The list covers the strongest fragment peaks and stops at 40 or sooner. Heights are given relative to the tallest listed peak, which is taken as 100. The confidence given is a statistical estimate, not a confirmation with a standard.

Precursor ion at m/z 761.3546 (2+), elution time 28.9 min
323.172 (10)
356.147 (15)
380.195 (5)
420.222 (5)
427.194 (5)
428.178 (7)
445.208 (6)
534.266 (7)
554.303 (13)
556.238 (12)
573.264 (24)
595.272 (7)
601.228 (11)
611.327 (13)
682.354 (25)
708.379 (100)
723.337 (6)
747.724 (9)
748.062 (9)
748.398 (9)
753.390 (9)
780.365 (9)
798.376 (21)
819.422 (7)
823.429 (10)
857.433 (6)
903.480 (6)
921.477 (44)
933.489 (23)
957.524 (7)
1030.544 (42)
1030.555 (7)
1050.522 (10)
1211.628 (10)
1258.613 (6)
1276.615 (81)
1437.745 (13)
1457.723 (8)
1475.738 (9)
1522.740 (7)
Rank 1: AC[Propionamide]PEEPAAPSPEPR
Estimated confidence: strong
Other candidates: n/a
Elemental formula: C64H100N18O23S
Monoisotopic mass: 1520.6929 Da
Precursor error: +1.1 ppm
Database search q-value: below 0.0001
Source protein: Kelch repeat and BTB domain-containing protein 11 (KBTBD11, O94819)
Species: Homo sapiens
Order taken from the database: A1-C2, P3-E4, P6-A7, P9-R14
Identified fragments: {"int PEE": 356.147, "int PEEPAA": 595.272, "b5": 601.228, "y6": 682.354, "y7": 753.390, "y9": 921.477, "y10": 1050.522, "y12-H2O": 1258.613, "y12": 1276.615}

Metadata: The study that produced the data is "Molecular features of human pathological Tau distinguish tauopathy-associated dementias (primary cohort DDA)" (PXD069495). Sample from Homo sapiens. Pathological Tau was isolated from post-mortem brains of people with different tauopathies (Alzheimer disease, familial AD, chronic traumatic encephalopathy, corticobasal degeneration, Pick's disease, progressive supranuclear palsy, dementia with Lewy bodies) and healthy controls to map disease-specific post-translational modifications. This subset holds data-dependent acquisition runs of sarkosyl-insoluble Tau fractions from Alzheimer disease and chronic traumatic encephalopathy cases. The sample: material: cerebral cortex; clinical group: Alzheimer disease; extract: sarkosyl-insoluble fraction. The sample was digested using trypsin. Spectra from timsTOF Pro.